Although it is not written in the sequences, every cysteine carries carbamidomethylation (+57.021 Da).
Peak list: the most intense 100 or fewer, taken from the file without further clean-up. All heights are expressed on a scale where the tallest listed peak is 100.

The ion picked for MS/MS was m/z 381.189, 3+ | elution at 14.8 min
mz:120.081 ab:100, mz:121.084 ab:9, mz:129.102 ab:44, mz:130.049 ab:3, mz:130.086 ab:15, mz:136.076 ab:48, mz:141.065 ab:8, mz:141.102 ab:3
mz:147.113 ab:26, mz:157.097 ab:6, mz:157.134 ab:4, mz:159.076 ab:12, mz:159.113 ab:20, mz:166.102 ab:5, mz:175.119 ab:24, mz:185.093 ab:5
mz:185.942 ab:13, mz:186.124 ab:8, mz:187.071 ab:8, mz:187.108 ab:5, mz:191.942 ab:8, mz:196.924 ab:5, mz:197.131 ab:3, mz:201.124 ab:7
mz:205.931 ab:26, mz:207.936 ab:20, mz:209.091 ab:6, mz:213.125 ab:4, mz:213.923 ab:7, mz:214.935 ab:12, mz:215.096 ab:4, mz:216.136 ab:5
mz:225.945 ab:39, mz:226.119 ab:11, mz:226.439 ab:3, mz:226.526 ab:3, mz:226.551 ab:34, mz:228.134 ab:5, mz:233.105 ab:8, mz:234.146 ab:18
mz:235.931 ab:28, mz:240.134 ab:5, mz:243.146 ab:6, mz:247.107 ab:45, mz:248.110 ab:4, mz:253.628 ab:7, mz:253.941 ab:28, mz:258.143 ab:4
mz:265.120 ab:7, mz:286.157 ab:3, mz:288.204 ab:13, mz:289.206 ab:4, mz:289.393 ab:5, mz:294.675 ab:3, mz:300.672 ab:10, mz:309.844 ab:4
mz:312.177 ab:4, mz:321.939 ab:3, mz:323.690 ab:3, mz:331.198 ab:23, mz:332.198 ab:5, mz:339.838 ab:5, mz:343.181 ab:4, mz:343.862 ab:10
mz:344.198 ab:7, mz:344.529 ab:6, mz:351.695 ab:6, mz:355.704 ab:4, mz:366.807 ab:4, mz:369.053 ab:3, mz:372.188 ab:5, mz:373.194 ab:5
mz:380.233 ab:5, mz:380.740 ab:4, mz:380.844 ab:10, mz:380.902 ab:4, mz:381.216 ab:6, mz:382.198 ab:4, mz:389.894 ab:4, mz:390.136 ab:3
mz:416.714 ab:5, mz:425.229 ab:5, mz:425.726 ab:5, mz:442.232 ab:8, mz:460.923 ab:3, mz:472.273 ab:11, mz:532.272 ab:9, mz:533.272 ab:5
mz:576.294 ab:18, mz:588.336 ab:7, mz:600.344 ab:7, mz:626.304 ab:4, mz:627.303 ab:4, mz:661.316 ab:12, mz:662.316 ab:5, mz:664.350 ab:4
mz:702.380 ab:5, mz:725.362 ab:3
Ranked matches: {"EYFNKEPSK": "99%"}
PTMs: none | Chemical formula: C52H76N12O17 | Monoisotopic mass: 1140.5451 Da | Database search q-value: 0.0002 | Protein: non-chaperonin molecular chaperone ATPase (FOMPIDRAFT_1054958, S8DPM8)
Fragment assignments:
147.113 y1
234.146 y2
331.198 y3
166.102 y3^2
588.336 y5
294.675 y5^2
702.380 y6
351.695 y6^2
425.229 y7^2
129.102 y1-H2O
130.086 y1-NH3
216.136 y2-H2O
157.097 y3-H2O^2
442.232 y4-H2O
286.157 y5-NH3^2
343.181 y6-NH3^2
416.714 y7-NH3^2
265.120 a2
372.188 internal-NKE
120.081 imm F
136.076 imm Y
121.084 imm F iso1
332.198 y3 iso1

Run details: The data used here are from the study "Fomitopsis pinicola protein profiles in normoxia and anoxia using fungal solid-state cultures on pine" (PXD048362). The analysed material came from Fomitopsis pinicola. Peptides were produced with trypsin as the protease. The mass spectrometer used for acquisition was Orbitrap Exploris 480.